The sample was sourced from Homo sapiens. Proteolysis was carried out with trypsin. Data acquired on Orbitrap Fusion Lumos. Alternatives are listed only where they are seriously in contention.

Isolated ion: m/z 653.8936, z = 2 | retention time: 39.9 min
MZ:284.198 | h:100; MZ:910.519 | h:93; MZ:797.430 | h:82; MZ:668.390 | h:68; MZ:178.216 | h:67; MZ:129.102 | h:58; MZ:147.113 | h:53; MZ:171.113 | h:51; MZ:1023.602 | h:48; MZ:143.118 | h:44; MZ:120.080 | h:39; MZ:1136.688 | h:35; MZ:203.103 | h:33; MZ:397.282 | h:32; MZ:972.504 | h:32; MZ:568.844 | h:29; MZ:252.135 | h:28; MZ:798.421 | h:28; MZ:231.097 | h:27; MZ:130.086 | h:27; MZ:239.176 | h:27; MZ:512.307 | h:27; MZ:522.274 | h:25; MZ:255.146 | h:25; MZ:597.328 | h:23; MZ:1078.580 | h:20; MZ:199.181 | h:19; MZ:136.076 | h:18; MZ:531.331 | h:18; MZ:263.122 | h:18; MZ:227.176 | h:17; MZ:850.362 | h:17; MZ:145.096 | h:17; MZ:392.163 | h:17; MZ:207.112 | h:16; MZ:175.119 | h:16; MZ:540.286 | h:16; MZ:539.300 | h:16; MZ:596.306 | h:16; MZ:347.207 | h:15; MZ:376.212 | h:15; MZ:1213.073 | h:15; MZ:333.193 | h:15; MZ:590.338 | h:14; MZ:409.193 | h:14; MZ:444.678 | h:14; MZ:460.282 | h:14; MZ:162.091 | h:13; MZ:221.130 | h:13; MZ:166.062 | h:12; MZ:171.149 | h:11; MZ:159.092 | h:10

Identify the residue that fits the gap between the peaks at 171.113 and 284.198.
Spacing 113.085 -> leucine or isoleucine (L/I), residue mass 113.084.

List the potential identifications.
AVLLLEHVERK - 99%

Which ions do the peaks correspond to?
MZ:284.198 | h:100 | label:b3; MZ:910.519 | h:93 | label:y7; MZ:797.430 | h:82 | label:y6; MZ:668.390 | h:68 | label:y5; MZ:178.216 | h:67 | label:?; MZ:129.102 | h:58 | label:y1-H2O; MZ:147.113 | h:53 | label:y1; MZ:171.113 | h:51 | label:b2; MZ:1023.602 | h:48 | label:y8; MZ:143.118 | h:44 | label:a2; MZ:120.080 | h:39 | label:?; MZ:1136.688 | h:35 | label:y9; MZ:203.103 | h:33 | label:?; MZ:397.282 | h:32 | label:b4; MZ:972.504 | h:32 | label:?; MZ:568.844 | h:29 | label:y9²⁺; MZ:252.135 | h:28 | label:?; MZ:798.421 | h:28 | label:?; MZ:231.097 | h:27 | label:?; MZ:130.086 | h:27 | label:y1-NH3; MZ:239.176 | h:27 | label:?; MZ:512.307 | h:27 | label:y8²⁺; MZ:522.274 | h:25 | label:?; MZ:255.146 | h:25 | label:?; MZ:597.328 | h:23 | label:?; MZ:1078.580 | h:20 | label:?; MZ:199.181 | h:19 | label:LL-CO internal; MZ:136.076 | h:18 | label:?; MZ:531.331 | h:18 | label:y4; MZ:263.122 | h:18 | label:?; MZ:227.176 | h:17 | label:LL internal; MZ:850.362 | h:17 | label:?; MZ:145.096 | h:17 | label:?; MZ:392.163 | h:17 | label:?; MZ:207.112 | h:16 | label:?; MZ:175.119 | h:16 | label:?; MZ:540.286 | h:16 | label:?; MZ:539.300 | h:16 | label:?; MZ:596.306 | h:16 | label:?; MZ:347.207 | h:15 | label:?; MZ:376.212 | h:15 | label:?; MZ:1213.073 | h:15 | label:?; MZ:333.193 | h:15 | label:?; MZ:590.338 | h:14 | label:?; MZ:409.193 | h:14 | label:?; MZ:444.678 | h:14 | label:?; MZ:460.282 | h:14 | label:?; MZ:162.091 | h:13 | label:?; MZ:221.130 | h:13 | label:?; MZ:166.062 | h:12 | label:?; MZ:171.149 | h:11 | label:?; MZ:159.092 | h:10 | label:?

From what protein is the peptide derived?
Long-chain-fatty-acid--CoA ligase 6 (ACSL6, Q9UKU0), residues 206 to 216.

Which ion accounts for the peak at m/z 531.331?
m/z 531.331: y4, the last 4 residues (VERK), charge 1+.

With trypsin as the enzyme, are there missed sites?
After R10; 1 in total.

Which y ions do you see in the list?
y1, y4, y5, y6, y7, y8 and y9.